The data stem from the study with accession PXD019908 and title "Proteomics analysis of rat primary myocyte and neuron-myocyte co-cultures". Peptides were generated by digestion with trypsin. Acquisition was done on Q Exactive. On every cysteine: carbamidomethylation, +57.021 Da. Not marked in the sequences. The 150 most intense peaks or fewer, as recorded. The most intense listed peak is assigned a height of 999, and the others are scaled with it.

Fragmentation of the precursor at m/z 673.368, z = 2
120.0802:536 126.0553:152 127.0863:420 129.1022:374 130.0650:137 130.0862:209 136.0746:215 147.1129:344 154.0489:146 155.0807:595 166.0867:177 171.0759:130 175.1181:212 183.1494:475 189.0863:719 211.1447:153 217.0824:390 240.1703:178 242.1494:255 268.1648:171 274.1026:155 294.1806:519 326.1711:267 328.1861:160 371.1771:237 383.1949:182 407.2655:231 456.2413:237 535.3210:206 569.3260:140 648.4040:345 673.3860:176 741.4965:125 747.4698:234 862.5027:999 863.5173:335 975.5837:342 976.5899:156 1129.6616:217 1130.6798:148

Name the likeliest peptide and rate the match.
* SEGPIDVLQIFK [99%]

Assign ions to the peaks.
imm F: 120.0802
int. GP-CO: 127.0863
y1-H2O+: 129.1022
y1-NH3+: 130.0862
y1+: 147.1129
int. GP: 155.0807
int. PI-CO: 183.1494
a2+: 189.0863
int. PI: 211.1447
b2+: 217.0824
int. LQ: 242.1494
int. GPI: 268.1648
b3+: 274.1026
y2+: 294.1806
int. PID: 326.1711
int. IDV: 328.1861
int. GPID: 383.1949
y3+: 407.2655
int. DVLQ: 456.2413
y4+: 535.3210
y5+: 648.4040
y6+: 747.4698
y7+: 862.5027
y8+: 975.5837
y8+ M+1: 976.5899
y10+: 1129.6616

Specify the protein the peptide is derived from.
Poly [ADP-ribose] polymerase (Parp4, A0A096MK99), residues 414 to 425; number of other genes with the same peptide: 1.

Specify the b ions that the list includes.
b2 and b3.